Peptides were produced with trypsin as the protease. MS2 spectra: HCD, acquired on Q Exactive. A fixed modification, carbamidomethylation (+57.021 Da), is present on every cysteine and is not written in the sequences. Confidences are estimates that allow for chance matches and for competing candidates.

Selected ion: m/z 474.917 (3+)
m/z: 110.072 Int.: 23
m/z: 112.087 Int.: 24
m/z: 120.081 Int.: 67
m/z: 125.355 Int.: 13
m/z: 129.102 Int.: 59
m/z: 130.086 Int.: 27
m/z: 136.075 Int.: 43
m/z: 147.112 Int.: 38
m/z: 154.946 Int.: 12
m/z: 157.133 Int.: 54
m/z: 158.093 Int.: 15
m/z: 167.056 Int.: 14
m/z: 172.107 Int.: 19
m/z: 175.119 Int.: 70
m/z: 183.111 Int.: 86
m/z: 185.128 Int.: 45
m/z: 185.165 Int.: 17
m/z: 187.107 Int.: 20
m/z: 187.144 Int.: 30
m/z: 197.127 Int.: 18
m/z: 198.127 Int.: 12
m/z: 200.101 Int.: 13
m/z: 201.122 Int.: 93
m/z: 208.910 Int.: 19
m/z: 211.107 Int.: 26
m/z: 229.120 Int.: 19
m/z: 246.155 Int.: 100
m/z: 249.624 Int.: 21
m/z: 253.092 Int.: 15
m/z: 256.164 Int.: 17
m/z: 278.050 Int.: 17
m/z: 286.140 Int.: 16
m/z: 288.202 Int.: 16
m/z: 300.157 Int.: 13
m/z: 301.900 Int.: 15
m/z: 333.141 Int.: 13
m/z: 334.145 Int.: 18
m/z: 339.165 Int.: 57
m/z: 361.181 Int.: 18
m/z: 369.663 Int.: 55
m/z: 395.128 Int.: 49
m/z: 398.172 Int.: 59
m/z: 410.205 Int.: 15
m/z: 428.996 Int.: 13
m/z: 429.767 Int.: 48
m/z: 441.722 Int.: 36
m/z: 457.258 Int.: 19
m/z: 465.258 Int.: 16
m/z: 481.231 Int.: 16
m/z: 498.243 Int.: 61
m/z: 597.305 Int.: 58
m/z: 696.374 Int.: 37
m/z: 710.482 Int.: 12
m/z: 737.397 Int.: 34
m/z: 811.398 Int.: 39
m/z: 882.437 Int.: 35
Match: EVQALADVVHDAR 99%
Modifications: none
Molecular formula: C60H99N19O21
Matched intensity: 43%
Backbone bonds with an ion: 9 of 12
Stretches of unproven order: E1-V2, Q3-L5
Marked peaks: y(1) (175.119), y(2) (246.155), y(3) (361.181), y(4) (498.243), y(4)++ (249.624), y(5) (597.305), y(6) (696.374), y(7) (811.398), y(8) (882.437), y(8)++ (441.722), b(2) (229.120), y(1)-NH3 (158.093), b(2)-H2O (211.107), b(3)-H2O (339.165), b(4)-H2O (410.205), a(2) (201.122), int(ALA) (256.164), int(ADV) (286.140), H immonium (110.072), R-NH3 immonium (112.087)